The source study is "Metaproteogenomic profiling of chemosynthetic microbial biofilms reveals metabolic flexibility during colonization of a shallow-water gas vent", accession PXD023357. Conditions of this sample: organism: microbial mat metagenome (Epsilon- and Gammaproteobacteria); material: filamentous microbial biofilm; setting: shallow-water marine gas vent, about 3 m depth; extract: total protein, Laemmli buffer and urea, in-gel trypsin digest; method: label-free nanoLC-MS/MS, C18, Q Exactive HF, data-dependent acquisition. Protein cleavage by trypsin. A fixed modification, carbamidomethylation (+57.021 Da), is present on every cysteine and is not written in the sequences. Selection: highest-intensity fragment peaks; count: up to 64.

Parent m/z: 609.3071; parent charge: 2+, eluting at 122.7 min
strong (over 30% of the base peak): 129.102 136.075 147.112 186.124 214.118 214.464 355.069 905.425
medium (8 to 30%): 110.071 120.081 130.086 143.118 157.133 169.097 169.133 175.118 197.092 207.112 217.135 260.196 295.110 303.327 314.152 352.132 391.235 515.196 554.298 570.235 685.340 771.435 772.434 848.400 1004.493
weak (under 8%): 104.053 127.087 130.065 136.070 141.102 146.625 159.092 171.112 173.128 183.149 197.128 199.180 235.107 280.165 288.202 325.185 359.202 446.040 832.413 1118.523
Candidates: {"VNVGYMYMLK": 0.50, "VNVGYMYMIK": 0.50}
Mass alone cannot separate the I and L versions.
Neutral mass: 1216.600 Da
Annotation for the leading candidate: b2 = 214.118, y7 = 905.425, immonium Y = 136.075, y1 = 147.112, a2 = 186.124, y1-H2O = 129.102, y4 = 554.298, b2-NH3 = 197.092, y8 = 1004.493, y3 = 391.235, y6 = 848.400, y5 = 685.340, y1-NH3 = 130.086, y2 = 260.196, int(YM) = 295.110, int(GYM) = 352.132, int(GYMY) = 515.196, y9 = 1118.523, immonium M = 104.053